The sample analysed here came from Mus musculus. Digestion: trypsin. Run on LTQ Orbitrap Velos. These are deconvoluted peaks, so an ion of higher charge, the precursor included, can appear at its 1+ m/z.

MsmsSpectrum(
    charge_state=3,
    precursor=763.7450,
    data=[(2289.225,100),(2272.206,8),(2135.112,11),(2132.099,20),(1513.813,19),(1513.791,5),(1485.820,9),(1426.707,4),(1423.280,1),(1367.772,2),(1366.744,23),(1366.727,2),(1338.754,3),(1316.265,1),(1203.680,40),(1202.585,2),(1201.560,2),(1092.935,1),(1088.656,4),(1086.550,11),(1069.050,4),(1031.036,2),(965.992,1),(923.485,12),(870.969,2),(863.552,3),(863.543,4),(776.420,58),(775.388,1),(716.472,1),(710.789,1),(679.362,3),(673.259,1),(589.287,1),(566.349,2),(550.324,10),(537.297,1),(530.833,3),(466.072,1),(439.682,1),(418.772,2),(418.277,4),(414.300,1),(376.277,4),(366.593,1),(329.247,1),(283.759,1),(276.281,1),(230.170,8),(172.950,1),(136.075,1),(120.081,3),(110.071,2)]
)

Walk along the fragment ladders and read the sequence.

Precursor m/z = 763.7450, charge = 3+, neutral mass = 2288.213 Da.

The y series goes from the C-terminus, and its starting value is water plus a proton (19.018):
y1 376.277: +357.259 = K(+229.16)
y2 550.324: +174.047 = C(+71.04)
y3 679.362: +129.038 = E
y4 776.420: +97.058 = P
y5 923.485: +147.065 = F
y6 1086.550: +163.065 = Y
y 1426.707: +340.157 = unidentified residues
Last y ion to whole peptide (MH+): 862.51 = unidentified residues

b ladder, starting at 1.007 for a proton, read from the N-terminus:
b2 716.472: +715.465 = a mass that would fit E + K(+229.16), after taking off the terminal +229.16
b3 863.543: +147.071 = F
b5 1088.656: +225.113 = a mass that would fit P + Q
b6 1203.680: +115.024 = D
b7 1366.744: +163.064 = Y
b8 1513.813: +147.069 = F

That gives [gap 715.465]F[gap 225.113]DYFPEC[+71.0371]K[+229.1629]; these steps do not settle the rest.

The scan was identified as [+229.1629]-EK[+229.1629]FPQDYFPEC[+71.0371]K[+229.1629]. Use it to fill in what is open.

[+229.1629]-EK[+229.1629] weighs 715.463, for the gap of 715.465.
PQ weighs 225.111, for the gap of 225.113.
Whole peptide: calculated 2288.212 Da, measured 2288.213.

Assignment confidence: near certain, 99%
Fragment annotation:
m/z 2289.225: prec
m/z 776.420: y4
m/z 1203.680: b6
m/z 1366.744: b7
m/z 1513.813: b8
m/z 923.485: y5
m/z 1086.550: y6
m/z 550.324: y2
m/z 1485.820: a8
m/z 230.170: tag ion
m/z 863.543: b3
m/z 1088.656: b5
m/z 1426.707: y9
m/z 376.277: y1
m/z 679.362: y3
m/z 120.081: imm. F
m/z 1338.754: a7
m/z 716.472: b2
m/z 136.075: imm. Y